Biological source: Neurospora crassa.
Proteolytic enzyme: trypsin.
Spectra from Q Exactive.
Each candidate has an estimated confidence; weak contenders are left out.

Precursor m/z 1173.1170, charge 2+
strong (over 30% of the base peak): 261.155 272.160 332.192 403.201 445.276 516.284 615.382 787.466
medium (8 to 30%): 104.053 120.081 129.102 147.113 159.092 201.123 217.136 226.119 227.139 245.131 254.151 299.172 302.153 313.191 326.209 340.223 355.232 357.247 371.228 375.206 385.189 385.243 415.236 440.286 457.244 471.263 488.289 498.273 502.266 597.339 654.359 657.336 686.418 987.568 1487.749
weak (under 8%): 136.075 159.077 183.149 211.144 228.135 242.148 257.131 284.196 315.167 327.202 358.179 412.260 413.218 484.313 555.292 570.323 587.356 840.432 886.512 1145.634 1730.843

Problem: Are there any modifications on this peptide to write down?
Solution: Nope.

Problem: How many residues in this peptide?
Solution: 24 residues.

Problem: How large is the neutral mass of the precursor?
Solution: It is 2344.219 Da, since (m/z − 1.00728) × 2 gives that value.

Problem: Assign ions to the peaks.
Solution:
- y1, 147.11
- y2, 261.16
- y3, 332.19
- y4, 445.28
- y6, 615.38
- y7, 686.42
- y8, 787.47
- b2, 159.08
- b3, 272.16
- b4, 403.20
- b5, 516.28
- b18, 1730.84
- y1-H2O, 129.10
- y3-NH3, 315.17
- b3-H2O, 254.15
- b4-H2O, 385.19
- b5-H2O, 498.27
- b6-H2O, 597.34
- b7-H2O, 654.36
- a4, 375.21
- a5, 488.29
- int TV, 201.12
- int LM-CO, 217.14
- int AGI, 242.15
- int LM, 245.13
- int GIL, 284.20
- int LAN, 299.17
- int GLM, 302.15
- int AGIL, 355.23
- int GLML, 415.24
- Imm-M, 104.05
- Imm-W, 159.09

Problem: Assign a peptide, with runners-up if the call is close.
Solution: TGLMLVGWGGNNGTTVTAGILANK
Certainty: 0.99
Runners-up: -

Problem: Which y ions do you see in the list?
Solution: y1, y2, y3, y4, y6, y7 and y8.